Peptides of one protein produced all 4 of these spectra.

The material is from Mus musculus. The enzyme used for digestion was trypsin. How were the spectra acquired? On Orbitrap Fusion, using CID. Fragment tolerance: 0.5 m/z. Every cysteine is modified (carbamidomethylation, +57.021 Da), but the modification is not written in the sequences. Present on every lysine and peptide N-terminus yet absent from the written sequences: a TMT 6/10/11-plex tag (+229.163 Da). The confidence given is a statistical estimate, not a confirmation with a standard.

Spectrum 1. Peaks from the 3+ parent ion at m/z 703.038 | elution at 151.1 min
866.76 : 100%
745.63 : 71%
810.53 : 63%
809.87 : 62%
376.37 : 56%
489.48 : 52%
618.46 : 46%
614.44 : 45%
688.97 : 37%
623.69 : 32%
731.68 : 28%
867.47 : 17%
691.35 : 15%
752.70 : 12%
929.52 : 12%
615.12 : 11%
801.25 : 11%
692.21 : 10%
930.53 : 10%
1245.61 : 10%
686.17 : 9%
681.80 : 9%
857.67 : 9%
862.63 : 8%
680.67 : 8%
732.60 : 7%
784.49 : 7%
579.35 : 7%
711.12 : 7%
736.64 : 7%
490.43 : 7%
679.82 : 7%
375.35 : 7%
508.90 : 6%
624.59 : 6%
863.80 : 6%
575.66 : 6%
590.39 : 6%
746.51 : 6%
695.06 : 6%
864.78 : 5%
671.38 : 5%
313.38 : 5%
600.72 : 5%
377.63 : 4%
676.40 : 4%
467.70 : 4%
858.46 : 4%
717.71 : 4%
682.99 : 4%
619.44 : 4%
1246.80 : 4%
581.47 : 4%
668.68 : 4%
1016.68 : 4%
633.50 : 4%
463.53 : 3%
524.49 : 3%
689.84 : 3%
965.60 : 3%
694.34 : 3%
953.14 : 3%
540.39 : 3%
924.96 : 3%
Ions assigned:
866.76 b14²⁺
745.63 b12²⁺
809.87 b13²⁺
376.37 y1
489.48 y2
618.46 y3
614.44 b10-H2O²⁺
688.97 b11²⁺
623.69 b10²⁺
731.68 y4
929.52 b6
1245.61 b10
857.67 b14-H2O²⁺
862.63 y5
732.60 y4 iso1
490.43 y2 iso1
619.44 y3 iso1
1246.80 b10 iso1
Rank 1: CSFSFASGTAMLELK
Estimated confidence: 99%
Runners-up: none

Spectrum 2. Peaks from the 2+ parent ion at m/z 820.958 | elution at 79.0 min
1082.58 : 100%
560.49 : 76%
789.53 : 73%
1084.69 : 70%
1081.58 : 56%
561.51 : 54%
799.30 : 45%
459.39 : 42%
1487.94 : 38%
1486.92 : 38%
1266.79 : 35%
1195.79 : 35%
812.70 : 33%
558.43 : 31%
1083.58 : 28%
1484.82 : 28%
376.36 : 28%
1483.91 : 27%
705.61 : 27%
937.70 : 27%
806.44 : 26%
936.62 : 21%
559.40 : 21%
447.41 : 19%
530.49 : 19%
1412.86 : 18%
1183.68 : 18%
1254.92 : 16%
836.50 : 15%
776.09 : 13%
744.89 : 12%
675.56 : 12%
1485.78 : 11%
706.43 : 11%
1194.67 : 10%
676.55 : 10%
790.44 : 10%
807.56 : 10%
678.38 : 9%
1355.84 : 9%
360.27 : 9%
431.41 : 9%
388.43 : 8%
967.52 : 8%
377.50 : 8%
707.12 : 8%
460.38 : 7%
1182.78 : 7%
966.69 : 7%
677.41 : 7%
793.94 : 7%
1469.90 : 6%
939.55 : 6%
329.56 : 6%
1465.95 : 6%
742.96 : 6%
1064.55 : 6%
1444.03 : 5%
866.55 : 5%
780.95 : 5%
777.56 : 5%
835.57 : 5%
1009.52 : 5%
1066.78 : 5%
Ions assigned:
560.49 y3
1081.58 b8
459.39 b3
558.43 b4
376.36 y1
705.61 b5
806.44 b6
936.62 y6
447.41 y2
530.49 a4
675.56 y4
706.43 b5 iso1
1194.67 b9
807.56 b6 iso1
360.27 a2
431.41 a3
388.43 b2
377.50 y1 iso1
460.38 b3 iso1
1182.78 y8
966.69 b7
1064.55 b8-NH3
835.57 y5
Rank 1: GTAVFTCDIAK
Estimated confidence: 99%
Runners-up: none

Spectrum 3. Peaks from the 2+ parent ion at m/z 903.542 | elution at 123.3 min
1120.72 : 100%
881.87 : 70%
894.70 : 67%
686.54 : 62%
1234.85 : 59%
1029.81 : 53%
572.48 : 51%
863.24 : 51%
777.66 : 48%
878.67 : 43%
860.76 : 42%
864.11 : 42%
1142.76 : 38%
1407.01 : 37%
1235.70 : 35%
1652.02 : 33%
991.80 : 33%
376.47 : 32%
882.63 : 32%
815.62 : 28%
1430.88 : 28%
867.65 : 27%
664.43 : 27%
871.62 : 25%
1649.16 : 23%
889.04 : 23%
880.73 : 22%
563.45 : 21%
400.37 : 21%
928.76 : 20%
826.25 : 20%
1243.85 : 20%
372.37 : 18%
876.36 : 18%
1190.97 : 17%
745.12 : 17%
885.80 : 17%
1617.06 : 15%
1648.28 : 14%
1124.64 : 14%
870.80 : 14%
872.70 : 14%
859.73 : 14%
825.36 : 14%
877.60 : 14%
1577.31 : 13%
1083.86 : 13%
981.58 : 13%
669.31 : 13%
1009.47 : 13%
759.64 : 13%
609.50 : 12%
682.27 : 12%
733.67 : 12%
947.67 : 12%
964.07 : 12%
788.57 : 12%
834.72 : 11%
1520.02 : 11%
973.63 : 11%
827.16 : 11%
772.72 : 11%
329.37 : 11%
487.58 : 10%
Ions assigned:
1120.72 b8
894.70 precursor-H2O²⁺
686.54 y4
1234.85 b9
1029.81 y7
572.48 y3
777.66 b5
878.67 b6
1142.76 y8
1407.01 y10
1235.70 b9 iso1
991.80 b7
376.47 y1
815.62 y5
1430.88 b11
664.43 b4
563.45 b3
400.37 b2
928.76 y6
1243.85 y9
372.37 a2
759.64 b5-H2O
1520.02 y11
973.63 b7-H2O
Rank 1: GIYTLTLENPVK
Estimated confidence: 99%
Runners-up: none

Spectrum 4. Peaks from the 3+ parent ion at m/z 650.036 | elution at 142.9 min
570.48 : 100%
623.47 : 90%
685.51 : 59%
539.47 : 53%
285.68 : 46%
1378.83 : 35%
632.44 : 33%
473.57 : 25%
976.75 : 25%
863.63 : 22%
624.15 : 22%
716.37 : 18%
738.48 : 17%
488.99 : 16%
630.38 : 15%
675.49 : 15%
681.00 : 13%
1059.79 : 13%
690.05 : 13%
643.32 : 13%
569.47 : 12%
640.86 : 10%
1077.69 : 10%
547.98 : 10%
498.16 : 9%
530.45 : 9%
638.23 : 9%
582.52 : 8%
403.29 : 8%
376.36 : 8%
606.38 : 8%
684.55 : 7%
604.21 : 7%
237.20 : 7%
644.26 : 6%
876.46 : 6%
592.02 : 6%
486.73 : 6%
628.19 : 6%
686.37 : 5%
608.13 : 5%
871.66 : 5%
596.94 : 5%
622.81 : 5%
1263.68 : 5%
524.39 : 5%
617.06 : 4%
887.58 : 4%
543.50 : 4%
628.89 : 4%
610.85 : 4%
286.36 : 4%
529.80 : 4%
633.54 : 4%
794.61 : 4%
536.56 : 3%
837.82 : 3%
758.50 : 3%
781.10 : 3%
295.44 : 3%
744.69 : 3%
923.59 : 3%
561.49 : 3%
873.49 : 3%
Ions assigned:
570.48 y3
623.47 b9-H2O²⁺
685.51 y4
539.47 b8²⁺
1378.83 b10
632.44 b9²⁺
473.57 y2
976.75 b7
863.63 b6
716.37 b5
738.48 b11²⁺
488.99 b7²⁺
681.00 b10-H2O²⁺
1059.79 b8-H2O
690.05 b10²⁺
1077.69 b8
530.45 b8-H2O²⁺
376.36 y1
686.37 y4 iso1
871.66 y5
1263.68 b9
617.06 y8²⁺
543.50 y7²⁺
Rank 1: TANSIFLTWDPPK
Estimated confidence: 99%
Runners-up: none

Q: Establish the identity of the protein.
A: Titin (Ttn, A2ASS6).